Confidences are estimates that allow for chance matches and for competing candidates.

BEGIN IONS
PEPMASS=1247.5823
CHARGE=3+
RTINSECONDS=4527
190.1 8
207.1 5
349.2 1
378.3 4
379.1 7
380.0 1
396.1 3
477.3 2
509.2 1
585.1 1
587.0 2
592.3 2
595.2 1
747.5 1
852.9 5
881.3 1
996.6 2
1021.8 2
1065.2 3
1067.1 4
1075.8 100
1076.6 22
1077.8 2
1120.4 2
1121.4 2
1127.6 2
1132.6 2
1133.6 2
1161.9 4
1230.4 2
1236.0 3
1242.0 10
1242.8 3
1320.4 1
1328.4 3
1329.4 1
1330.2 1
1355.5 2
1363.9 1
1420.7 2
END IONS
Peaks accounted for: 852.9 y15^2+ | 1328.4 y23^2+ | 1242.0 parent-H2O^3+
Peptide matches: {"EEAQSLEDLAGFKELFQTPDHTEESTTDDKTTK": "90%"}
PTMs: none
Elemental formula: C159H246N40O64
Calculated monoisotopic mass: 3739.7225 Da
Mass error: +0.7 ppm
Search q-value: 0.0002
Source protein: Proliferation marker protein Ki-67 (MKI67, P46013)
Organism: Homo sapiens
Neutral mass: 3739.725 Da

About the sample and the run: The sample is from Homo sapiens. Experimental condition: strain: HEK293T; material: cells; extract: GFP-Trap immunoprecipitate, on-bead tryptic digest. Proteins were proteolysed with trypsin. MS/MS on Orbitrap Fusion, fragmentation by HCD. Fragments were measured at unit resolution, so match them within 0.5 m/z.